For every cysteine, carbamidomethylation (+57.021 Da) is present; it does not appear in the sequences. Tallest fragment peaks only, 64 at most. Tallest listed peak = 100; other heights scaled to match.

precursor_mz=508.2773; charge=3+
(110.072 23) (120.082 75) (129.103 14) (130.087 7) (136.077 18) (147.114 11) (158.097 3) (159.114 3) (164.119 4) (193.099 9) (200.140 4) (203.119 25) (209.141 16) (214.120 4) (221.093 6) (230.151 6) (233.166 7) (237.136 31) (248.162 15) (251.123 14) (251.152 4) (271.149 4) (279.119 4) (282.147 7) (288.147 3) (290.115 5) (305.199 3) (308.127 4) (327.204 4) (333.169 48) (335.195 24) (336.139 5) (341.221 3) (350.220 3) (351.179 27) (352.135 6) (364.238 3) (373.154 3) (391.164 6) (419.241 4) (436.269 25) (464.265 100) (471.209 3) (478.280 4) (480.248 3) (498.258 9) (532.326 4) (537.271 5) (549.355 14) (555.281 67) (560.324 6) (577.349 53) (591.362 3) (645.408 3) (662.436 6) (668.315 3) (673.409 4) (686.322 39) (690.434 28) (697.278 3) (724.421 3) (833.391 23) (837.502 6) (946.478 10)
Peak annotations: {"147.11": "y_1+ +K", "248.16": "y_2+ +T", "335.20": "y_3+ +S", "498.26": "y_4+ +Y", "555.28": "y_5+ +G", "686.32": "y_6+ +M", "833.39": "y_7+ +F", "946.48": "y_8+ +L", "237.14": "b_2+ +HV", "351.18": "b_3+ +N", "464.27": "b_4+ +I", "577.35": "b_5+ +L", "690.43": "b_6+ +L", "837.50": "b_7+ +F", "129.10": "y_1-H2O+", "130.09": "y_1-NH3+", "230.15": "y_2-H2O+", "480.25": "y_4-H2O+", "537.27": "y_5-H2O+", "668.32": "y_6-H2O+", "333.17": "b_3-H2O+", "560.32": "b_5-NH3+", "673.41": "b_6-NH3+", "209.14": "a_2+", "436.27": "a_4+", "549.36": "a_5+", "662.44": "a_6+", "193.10": "internal GY-CO", "214.12": "internal VN", "221.09": "internal GY", "251.12": "internal FM-CO", "279.12": "internal FM", "290.12": "internal GYS-H2O", "308.13": "internal GYS", "327.20": "internal VNI", "336.14": "internal FMG", "341.22": "internal NIL", "352.14": "internal MGY", "110.07": "immonium H", "120.08": "immonium F", "136.08": "immonium Y"}
Peptide: HVNILLFMGYSTK
Assignment confidence: 99%
Modified residues: none
Molecular formula: C71H111N17O18S
Intensity explained: 87%
Cleavages seen: 11 of 12
Source protein: Serine/threonine-protein kinase B-raf (BRAF, P15056)
Residues: 510-522

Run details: Sample source (organism): Homo sapiens. For digestion, trypsin was used. Fragmentation method: HCD.